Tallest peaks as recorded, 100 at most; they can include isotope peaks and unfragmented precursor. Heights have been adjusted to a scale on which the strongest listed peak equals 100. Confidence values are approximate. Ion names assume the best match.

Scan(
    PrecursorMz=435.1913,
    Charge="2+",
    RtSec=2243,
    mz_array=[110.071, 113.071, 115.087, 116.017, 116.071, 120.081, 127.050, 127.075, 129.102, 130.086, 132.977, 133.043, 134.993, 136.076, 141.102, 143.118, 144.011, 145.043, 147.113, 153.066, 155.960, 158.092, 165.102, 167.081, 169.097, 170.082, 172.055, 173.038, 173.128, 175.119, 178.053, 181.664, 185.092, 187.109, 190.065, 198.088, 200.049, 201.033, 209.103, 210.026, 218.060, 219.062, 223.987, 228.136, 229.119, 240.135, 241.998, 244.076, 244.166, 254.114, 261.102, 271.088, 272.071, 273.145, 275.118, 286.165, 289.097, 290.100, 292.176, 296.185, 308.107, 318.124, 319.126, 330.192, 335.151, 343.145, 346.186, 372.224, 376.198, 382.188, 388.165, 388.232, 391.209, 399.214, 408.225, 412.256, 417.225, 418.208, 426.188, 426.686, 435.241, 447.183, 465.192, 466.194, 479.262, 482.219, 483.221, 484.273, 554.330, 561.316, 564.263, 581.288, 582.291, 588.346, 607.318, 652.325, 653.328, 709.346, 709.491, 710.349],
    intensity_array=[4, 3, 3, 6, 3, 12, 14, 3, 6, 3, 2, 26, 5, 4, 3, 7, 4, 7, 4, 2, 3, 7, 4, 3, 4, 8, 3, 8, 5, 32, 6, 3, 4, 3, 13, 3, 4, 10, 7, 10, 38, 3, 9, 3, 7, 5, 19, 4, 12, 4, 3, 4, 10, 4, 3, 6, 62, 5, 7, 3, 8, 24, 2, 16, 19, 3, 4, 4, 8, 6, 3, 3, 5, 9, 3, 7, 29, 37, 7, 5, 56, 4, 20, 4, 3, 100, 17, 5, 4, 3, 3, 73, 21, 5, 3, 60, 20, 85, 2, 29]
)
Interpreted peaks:
120.081 imm. F
133.043 a1
158.092 y1-NH3
175.119 y1
190.065 a2
200.049 b2-H2O
218.060 b2
219.062 b2 iso1
228.136 internal GAV
261.102 a3
271.088 b3-H2O
289.097 b3
290.100 b3 iso1
308.107 internal FC[Carbamidomethyl]
318.124 y2-NH3
319.126 y2-NH3 iso1
335.151 y2
388.165 b4
426.188 parent-H2O++
426.686 parent-H2O++ iso1
465.192 y3-NH3
466.194 y3-NH3 iso1
482.219 y3
483.221 y3 iso1
564.263 y4-NH3
581.288 y4
582.291 y4 iso1
652.325 y5
653.328 y5 iso1
709.346 y6
710.349 y6 iso1
Peptide candidates:
* C[Carbamidomethyl]GAVFC[Carbamidomethyl]R - 0.99
Formula: C35H56N12O10S2 | Precursor error: -0.4 ppm | Intensity explained: 60% | Cleavages seen: 6 of 6 | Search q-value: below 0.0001 | Observed mass: 868.368 Da

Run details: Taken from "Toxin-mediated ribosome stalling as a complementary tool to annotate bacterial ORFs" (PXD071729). This sample is of Mycobacterium tuberculosis H37Rv origin. The digest was prepared with trypsin. Recorded on Orbitrap Eclipse.